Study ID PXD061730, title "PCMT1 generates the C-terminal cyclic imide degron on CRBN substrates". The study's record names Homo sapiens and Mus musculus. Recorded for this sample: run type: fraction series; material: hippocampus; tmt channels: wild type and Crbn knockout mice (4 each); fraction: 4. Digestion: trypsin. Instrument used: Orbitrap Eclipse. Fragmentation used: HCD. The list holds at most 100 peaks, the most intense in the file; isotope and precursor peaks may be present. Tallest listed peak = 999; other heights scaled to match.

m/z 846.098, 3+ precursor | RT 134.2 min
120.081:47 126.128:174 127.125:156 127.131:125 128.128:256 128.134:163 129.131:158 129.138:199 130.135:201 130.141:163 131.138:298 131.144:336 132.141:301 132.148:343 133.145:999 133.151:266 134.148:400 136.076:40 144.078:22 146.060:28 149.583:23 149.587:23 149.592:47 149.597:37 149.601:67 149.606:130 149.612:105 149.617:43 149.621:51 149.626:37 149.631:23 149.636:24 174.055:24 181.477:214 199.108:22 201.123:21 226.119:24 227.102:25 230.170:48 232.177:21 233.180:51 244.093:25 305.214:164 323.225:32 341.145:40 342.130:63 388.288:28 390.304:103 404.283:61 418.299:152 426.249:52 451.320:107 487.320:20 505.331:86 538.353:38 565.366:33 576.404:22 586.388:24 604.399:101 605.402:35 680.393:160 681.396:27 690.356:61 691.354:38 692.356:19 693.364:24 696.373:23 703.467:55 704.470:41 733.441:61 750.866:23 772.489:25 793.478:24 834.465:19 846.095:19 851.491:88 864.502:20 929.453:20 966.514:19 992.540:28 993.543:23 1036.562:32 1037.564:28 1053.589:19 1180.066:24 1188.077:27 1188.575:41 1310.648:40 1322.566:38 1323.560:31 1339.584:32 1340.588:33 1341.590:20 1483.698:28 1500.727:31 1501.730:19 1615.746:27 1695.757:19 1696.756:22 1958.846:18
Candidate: (+304.21)-IFDLQDW(+3.99)SQEDERDK(+304.21)
Confidence: 0.90
Elemental formula: C98[13C]14H172N24[15N]4O38
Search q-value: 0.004
Taxon: Mus musculus
Neutral mass: 2535.272 Da
Residues the ladder does not order: S8-E10, E12-D14
Peaks accounted for: 120.081 [immonium F] | 126.128 [tag reporter] | 127.125 [tag reporter] | 127.131 [tag reporter] | 128.128 [tag reporter] | 128.134 [tag reporter] | 129.131 [tag reporter] | 129.138 [tag reporter] | 130.135 [tag reporter] | 130.141 [tag reporter] | 131.138 [tag reporter] | 131.144 [tag reporter] | 132.141 [tag reporter] | 132.148 [tag reporter] | 133.145 [tag reporter] | 133.151 [tag reporter] | 134.148 [tag reporter] | 305.214 [intact tag] | 390.304 [a1] | 418.299 [b1] | 426.249 [y4++] | 451.320 [y1] | 565.366 [b2] | 680.393 [b3] | 681.396 [b3 M+1] | 750.866 [y9++] | 793.478 [b4] | 834.465 [y4-NH3] | 846.095 [parent+++] | 851.491 [y4] | 966.514 [y5] | 1036.562 [b6] | 1037.564 [b6 M+1] | 1310.648 [y8] | 1483.698 [y9-NH3] | 1500.727 [y9] | 1501.730 [y9 M+1] | 1615.746 [y10]